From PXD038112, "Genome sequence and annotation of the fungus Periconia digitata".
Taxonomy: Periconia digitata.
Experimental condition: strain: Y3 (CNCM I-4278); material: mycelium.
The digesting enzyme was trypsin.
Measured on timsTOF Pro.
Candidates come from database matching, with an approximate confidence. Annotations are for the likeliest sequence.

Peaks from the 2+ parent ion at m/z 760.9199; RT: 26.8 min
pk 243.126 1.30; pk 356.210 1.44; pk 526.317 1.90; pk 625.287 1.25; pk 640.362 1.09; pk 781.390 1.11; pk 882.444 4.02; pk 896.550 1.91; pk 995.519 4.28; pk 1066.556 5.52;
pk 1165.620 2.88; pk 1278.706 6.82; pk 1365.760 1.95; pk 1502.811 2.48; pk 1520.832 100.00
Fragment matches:
- 356.210: b3
- 526.317: b5
- 625.287: y6
- 781.390: y7
- 882.444: y8
- 896.550: b8
- 995.519: y9
- 1066.556: y10
- 1165.620: y11
- 1278.706: y12
- 1365.760: b13
- 1520.832: precursor
First choice: LELVAITRPEGSVH, firm
Modifications: none
Theoretical neutral mass: 1519.8358 Da
Error: -7.0 ppm
Share of listed intensity explained: 96%
Bonds covered: 8 of 13
Protein's organism: Periconia digitata
Cleavage: one end was not made by the enzyme
Residues whose order the peaks leave open: L1-E2, P9-V13